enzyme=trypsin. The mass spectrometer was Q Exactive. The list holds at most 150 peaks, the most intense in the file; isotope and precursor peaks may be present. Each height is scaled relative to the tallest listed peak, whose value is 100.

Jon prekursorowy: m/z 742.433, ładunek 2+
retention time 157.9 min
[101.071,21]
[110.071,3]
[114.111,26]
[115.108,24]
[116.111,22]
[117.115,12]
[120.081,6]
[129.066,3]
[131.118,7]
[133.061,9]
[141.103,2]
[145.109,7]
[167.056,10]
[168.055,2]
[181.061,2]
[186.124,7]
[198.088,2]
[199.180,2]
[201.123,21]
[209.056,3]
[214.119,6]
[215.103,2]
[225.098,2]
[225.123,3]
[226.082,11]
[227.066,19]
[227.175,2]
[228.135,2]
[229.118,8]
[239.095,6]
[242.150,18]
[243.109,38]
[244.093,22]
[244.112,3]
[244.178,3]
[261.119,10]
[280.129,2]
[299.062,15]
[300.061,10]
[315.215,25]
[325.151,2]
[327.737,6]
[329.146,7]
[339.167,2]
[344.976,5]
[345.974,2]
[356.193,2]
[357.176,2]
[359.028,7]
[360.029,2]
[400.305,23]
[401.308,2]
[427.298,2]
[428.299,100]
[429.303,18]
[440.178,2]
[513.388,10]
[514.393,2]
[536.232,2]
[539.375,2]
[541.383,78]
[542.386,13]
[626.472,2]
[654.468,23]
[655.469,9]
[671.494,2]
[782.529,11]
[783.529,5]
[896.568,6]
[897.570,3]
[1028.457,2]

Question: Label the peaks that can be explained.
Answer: 133.061 y1; 261.119 y2; 244.178 b1; 315.215 b2; 428.299 b3; 541.383 b4; 654.468 b5; 782.529 b6; 896.568 b7; 243.109 y2-H2O; 244.093 y2-NH3; 356.193 y3-H2O; 357.176 y3-NH3; 400.305 a3; 513.388 a4; 626.472 a5; 186.124 NV-CO internal; 199.180 LI-CO internal; 201.123 DL-CO internal; 214.119 NV internal; 215.103 VD internal; 227.175 LI internal; 229.118 DL internal; 242.150 LQ internal; 329.146 NVD internal; 101.071 Q immonium; 145.109 tag ion; 114.111 reporter; 115.108 reporter; 116.111 reporter; 117.115 reporter; 244.112 y2-H2O isotope; 401.308 a3 isotope; 429.303 b3 isotope; 514.393 a4 isotope; 542.386 b4 isotope; 655.469 b5 isotope; 783.529 b6 isotope; 897.570 b7 isotope

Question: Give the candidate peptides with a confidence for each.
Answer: {"[+144.1021]-VALILQNVDLQN": "99%"}

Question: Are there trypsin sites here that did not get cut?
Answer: Missed cleavages: none.

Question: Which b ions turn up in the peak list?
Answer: b1, b2, b3, b4, b5, b6 and b7.

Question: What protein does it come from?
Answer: 1,4-alpha-glucan-branching enzyme (Gbe1, Q9D6Y9), residues 691 to 702.

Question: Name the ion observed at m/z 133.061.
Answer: The ion observed at m/z 133.061 is y1. It represents the last residue (N), charge 1+.